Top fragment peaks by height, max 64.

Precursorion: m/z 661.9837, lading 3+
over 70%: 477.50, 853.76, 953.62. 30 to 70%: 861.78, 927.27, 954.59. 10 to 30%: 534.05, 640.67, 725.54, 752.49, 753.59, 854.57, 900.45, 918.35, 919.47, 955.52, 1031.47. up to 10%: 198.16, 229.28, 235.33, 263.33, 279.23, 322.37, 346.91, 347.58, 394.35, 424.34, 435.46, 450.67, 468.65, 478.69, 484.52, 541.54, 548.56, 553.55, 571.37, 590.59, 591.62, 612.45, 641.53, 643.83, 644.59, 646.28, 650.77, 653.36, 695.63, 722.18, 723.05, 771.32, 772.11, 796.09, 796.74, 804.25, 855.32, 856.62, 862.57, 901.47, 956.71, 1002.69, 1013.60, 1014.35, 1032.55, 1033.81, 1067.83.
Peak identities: 612.45 (y5), 725.54 (y6 +L), 856.62 (y7 +M), 953.62 (y8 +P), 477.50 (y8++), 534.05 (y9++ +L), 796.09 (y13++), 853.76 (y14++ +D), 927.27 (y15++ +M(ox)), 279.23 (b2 +MM(ox)), 771.32 (b6), 918.35 (b7 +F), 1031.47 (b8 +L), 900.45 (b7-H2O), 954.59 (y8 M+1), 1032.55 (b8 M+1)
Sequence: MM(ox)DFETFLPMLQHISK
Probability: 75%
Other possibilities: M(ox)MDFETFLPMLQHISK 20%
These differ only in where the modification sits.

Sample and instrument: The sample was digested using trypsin. Fragment tolerance: 0.5 m/z.